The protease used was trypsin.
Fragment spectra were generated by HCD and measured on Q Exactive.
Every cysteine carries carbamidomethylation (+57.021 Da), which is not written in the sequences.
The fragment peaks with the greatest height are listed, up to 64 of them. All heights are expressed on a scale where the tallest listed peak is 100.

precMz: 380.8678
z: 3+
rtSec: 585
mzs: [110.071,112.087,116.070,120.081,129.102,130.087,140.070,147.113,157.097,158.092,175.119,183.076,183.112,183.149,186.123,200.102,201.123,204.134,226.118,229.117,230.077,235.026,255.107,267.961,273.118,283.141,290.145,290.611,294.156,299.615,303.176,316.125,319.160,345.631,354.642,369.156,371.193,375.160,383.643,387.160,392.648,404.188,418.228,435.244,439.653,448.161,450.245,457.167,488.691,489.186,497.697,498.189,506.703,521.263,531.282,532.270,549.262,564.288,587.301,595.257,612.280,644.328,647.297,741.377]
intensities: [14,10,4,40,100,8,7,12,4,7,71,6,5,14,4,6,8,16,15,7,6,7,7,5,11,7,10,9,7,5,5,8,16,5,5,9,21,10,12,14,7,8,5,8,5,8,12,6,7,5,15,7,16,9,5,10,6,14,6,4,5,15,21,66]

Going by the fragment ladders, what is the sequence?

Precursor m/z 380.8678 at 3+ works out to 1139.582 Da neutral mass.

y ladder from the C-terminus, baseline water + proton = 19.018:
y1 175.119: +156.101 = R
y2 303.176: +128.057 = Q
y3 450.245: +147.069 = F
y4 587.301: +137.056 = H
y5 644.328: +57.027 = G
y6 741.377: +97.049 = P
Delta mass, final y ion to intact peptide (MH+): 399.21 = a gap that this step does not resolve

So far the sequence reads [399.21]PGHFQR, with masses in place of the unread parts.

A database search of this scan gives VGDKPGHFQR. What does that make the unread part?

399.21 = VGDK (calculated 399.212)
The peptide's calculated mass is 1139.584 Da.

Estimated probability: 99%
Identified fragments: 110.07 = immonium H, 112.09 = immonium R-NH3, 120.08 = immonium F, 129.10 = a(2), 157.10 = b(2), 158.09 = y(1)-NH3, 175.12 = y(1), 294.16 = y(4)++, 303.18 = y(2), 371.19 = y(6)++, 435.24 = y(7)++, 450.25 = y(3), 521.26 = y(9)++, 587.30 = y(4), 644.33 = y(5), 741.38 = y(6)